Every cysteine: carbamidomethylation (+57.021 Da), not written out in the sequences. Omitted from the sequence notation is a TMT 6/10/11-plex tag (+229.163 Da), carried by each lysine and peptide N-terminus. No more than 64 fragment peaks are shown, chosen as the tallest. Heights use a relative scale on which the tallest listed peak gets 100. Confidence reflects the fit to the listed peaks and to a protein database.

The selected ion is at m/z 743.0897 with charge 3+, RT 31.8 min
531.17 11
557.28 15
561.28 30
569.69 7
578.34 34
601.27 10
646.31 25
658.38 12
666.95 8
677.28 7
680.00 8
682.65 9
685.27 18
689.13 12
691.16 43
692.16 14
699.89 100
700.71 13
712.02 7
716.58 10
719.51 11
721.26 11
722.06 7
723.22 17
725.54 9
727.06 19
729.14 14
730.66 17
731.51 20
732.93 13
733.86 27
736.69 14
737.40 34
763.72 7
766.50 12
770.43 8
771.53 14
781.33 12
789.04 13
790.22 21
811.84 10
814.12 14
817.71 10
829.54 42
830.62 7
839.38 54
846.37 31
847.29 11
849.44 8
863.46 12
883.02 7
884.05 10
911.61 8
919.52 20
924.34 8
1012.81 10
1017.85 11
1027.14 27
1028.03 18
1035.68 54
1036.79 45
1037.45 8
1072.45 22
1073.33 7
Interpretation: KLEGIRPESPAQGSGSR
Confidence in the match: 0.90
Lower-ranked matches: none close
PTMs: only the fixed ones
Chemical formula: C89[13C]8H165N27[15N]2O30
Monoisotopic mass: 2226.2486 Da
Matched intensity: 33%
Bonds covered: 6 of 16
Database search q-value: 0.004
Species: Homo sapiens
Observed mass: 2226.247 Da
Stretches of unproven order: K1-E3, G4-R6, P7-E8, S9-Q12, S14-S16
Fragment annotation:
* 578.34 = b(6)²⁺
* 691.16 = b(8)²⁺ or y(14)-H2O²⁺
* 699.89 = y(14)²⁺
* 737.40 = precursor-H2O³⁺
* 829.54 = b(3)
* 830.62 = b(3) 13C
* 846.37 = y(9)
* 847.29 = y(9) 13C
* 883.02 = b(12)²⁺
* 911.61 = b(13)²⁺
* 1027.14 = b(16)²⁺
* 1072.45 = y(11)
* 1073.33 = y(11) 13C

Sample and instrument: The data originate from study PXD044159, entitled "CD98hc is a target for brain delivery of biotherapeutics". Origin (species): Homo sapiens. Cleaved with trypsin. MS/MS on Orbitrap Fusion, fragmentation by CID. Low-resolution MS/MS; allow 0.5 m/z on fragment masses.